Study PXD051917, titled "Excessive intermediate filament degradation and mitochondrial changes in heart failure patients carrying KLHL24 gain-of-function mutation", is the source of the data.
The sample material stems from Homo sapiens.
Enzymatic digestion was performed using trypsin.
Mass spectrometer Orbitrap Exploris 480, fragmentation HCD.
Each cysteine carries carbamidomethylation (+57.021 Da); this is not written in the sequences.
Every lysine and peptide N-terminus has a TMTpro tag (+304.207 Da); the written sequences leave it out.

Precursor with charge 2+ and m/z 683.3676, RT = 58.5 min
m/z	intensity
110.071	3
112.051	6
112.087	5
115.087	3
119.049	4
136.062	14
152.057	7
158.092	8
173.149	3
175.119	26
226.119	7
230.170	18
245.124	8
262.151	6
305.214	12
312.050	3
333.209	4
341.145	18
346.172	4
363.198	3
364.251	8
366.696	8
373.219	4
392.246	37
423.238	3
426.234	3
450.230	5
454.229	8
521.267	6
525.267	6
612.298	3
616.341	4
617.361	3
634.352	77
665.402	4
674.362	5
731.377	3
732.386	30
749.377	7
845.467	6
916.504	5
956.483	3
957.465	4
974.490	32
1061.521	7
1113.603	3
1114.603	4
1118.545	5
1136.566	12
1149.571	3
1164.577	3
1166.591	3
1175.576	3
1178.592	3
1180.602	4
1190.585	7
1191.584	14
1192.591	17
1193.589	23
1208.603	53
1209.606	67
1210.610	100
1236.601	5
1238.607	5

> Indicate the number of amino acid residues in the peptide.
It has 10 residues.

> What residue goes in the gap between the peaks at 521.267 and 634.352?
A difference of 113.085 is observed; it matches leucine or isoleucine (L/I), residue mass 113.084.

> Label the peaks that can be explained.
175.119: y1 +R, 262.151: y2 +S, 363.198: y3 +T, 450.230: y4 +S, 521.267: y5 +A, 634.352: y6 +L, 749.377: y7 +D, 974.490: y9 +PQ, 392.246: b1 +S, 617.361: b3 +PQ, 732.386: b4 +D, 845.467: b5 +L, 916.504: b6 +A, 158.092: y1-NH3, 245.124: y2-NH3, 346.172: y3-NH3, 616.341: y6-H2O, 956.483: y9-H2O, 957.465: y9-NH3, 364.251: a1, 674.362: p-H2O²⁺, 341.145: internal PQD, 454.229: internal PQDL, 525.267: internal PQDLA, 612.298: internal PQDLAS, 112.087: R-NH3 immonium, 305.214: intact tag

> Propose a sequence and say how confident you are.
- SPQDLASTSR (secure, 99%)

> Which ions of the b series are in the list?
b1, b3, b4, b5 and b6.

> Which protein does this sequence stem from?
Chromobox protein homolog 8 (CBX8, Q9HC52), residues 110 to 119.

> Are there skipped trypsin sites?
No missed cleavages.